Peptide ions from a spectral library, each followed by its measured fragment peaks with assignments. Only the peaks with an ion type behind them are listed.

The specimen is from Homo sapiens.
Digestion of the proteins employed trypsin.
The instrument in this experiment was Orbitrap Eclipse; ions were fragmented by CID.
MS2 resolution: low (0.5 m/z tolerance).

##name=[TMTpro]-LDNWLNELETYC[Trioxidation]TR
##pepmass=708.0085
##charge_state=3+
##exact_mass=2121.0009
# Mass  relative abundance  annotation
276.12  7  y2
427.14  12  y3
590.23  15  y4
591.24  5  y4 M+1
595.42  100  b7²⁺
629.38  5  b3-H2O
647.32  10  b3
651.98  53  b8²⁺
673.32  5  y5-H2O
691.27  28  y5
692.26  9  y5 M+1
716.61  9  b9²⁺
767.08  27  b10²⁺
802.31  16  y6-H2O
820.28  25  y6
821.28  12  y6 M+1
833.45  23  b4
834.43  9  b4 M+1
839.64  37  b11-H2O²⁺
848.59  6  b11²⁺
924.24  10  b12²⁺
933.45  19  y7
934.39  10  y7 M+1
946.56  24  b5
947.52  11  b5 M+1
965.73  17  b13-H2O²⁺
974.67  17  b13²⁺
1060.58  4  b6
1062.43  7  y8
1176.45  13  y9
1177.43  7  y9 M+1
1189.64  7  b7
Posterior probability: 90%

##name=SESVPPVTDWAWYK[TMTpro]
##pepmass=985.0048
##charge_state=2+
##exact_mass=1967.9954
# Mass  relative abundance  annotation
451.30  2  y1
614.31  3  y2
615.31  1  y2 M+1
784.19  100  y10²⁺
800.43  3  y3
801.45  2  y3 M+1
1566.76  4  y10
Posterior probability: 99%

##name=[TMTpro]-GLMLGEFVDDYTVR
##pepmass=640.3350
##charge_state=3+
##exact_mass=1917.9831
# Mass  relative abundance  annotation
274.24  8  y2
375.22  13  y3
388.78  9  b5²⁺
453.36  25  b6²⁺
507.66  12  y8²⁺
526.92  80  b7²⁺
538.25  8  y4
576.42  100  b8²⁺
600.72  5  y10²⁺
606.28  14  b3
607.31  4  b3 M+1
653.28  11  y5
719.40  16  b4
720.39  5  b4 M+1
750.32  6  y6-H2O
768.29  60  y6
769.31  24  y6 M+1
776.45  6  b5
823.58  33  b12²⁺
849.35  4  y7-H2O
864.08  31  b13-H2O²⁺
867.36  30  y7
868.33  15  y7 M+1
872.94  4  b13²⁺
905.46  32  b6
906.45  13  b6 M+1
1014.42  10  y8
1015.44  7  y8 M+1
1052.54  5  b7
Posterior probability: 99%